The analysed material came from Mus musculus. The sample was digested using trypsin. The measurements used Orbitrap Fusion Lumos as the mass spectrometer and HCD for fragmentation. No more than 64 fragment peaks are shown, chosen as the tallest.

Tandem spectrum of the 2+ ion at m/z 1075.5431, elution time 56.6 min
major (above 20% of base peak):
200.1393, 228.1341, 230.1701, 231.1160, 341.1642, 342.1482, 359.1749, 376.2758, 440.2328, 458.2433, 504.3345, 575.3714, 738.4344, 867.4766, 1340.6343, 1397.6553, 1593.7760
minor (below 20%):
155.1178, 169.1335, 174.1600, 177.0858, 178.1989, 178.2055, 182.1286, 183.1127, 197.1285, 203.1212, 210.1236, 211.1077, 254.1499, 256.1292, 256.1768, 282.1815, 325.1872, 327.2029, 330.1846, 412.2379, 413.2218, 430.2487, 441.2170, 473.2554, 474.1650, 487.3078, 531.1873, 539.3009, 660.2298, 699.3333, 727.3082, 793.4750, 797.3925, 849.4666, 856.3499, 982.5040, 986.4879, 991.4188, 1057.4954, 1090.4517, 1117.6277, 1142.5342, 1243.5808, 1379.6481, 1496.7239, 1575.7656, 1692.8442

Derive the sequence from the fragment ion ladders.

Taking the precursor at m/z 1075.5431 with its charge of 2+, we get a neutral mass of 2149.072 Da.

The y series goes from the C-terminus, and its starting value is water plus a proton (19.018):
y1 376.2758: +357.2580 = K(+229.16)
y2 504.3345: +128.0587 = Q
y3 575.3714: +71.0369 = A
y4 738.4344: +163.0630 = Y
y5 867.4766: +129.0422 = E
y6 982.5040: +115.0274 = D
y7 1142.5342: +160.0302 = C(+57.02)
y8 1243.5808: +101.0466 = T
y9 1340.6343: +97.0535 = P
y10 1397.6553: +57.0210 = G
y11 1496.7239: +99.0686 = V
y12 1593.7760: +97.0521 = P
y13 1692.8442: +99.0682 = V
How far from the last y ion to MH+? 457.23 = a gap (residues unknown)

For the b series, read from the N-terminus and start from a proton (1.007):
b2 228.1341: +227.1268 = a gap, perhaps A + R, or L/I + N, or Q + V
b3 359.1749: +131.0408 = M
b4 458.2433: +99.0684 = V

So far the sequence reads {227.1268}MVVPVGPTC[+57.0215]DEYAQK[+229.1629], with masses in place of the unread parts.

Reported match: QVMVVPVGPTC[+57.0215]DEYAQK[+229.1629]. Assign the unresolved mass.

227.1268 = QV (calculated 227.127)
Whole peptide: calculated 2149.075 Da, measured 2149.072.

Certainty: secure, 99%
What each peak is: 376.2758 y1 +K[+229.1629] | 504.3345 y2 +Q | 575.3714 y3 +A | 738.4344 y4 +Y | 867.4766 y5 +E | 982.5040 y6 +D | 1142.5342 y7 +C[+57.0215] | 1243.5808 y8 +T | 1340.6343 y9 +P | 1397.6553 y10 +G | 699.3333 y10^2+ | 1496.7239 y11 +V | 1593.7760 y12 +P | 797.3925 y12^2+ | 1692.8442 y13 +V | 228.1341 b2 +QV | 359.1749 b3 +M | 458.2433 b4 +V | 487.3078 y2-NH3 | 849.4666 y5-H2O | 1379.6481 y10-H2O | 1575.7656 y12-H2O | 210.1236 b2-H2O | 211.1077 b2-NH3 | 341.1642 b3-H2O | 342.1482 b3-NH3 | 440.2328 b4-H2O | 441.2170 b4-NH3 | 539.3009 b5-H2O | 200.1393 a2 | 430.2487 a4 | 169.1335 internal VP-CO | 197.1285 internal VP | 203.1212 internal VM-CO | 231.1160 internal VM | 254.1499 internal PVG | 256.1292 internal GPT | 330.1846 internal VMV | 474.1650 internal PTC[+57.0215]D | 230.1701 whole tag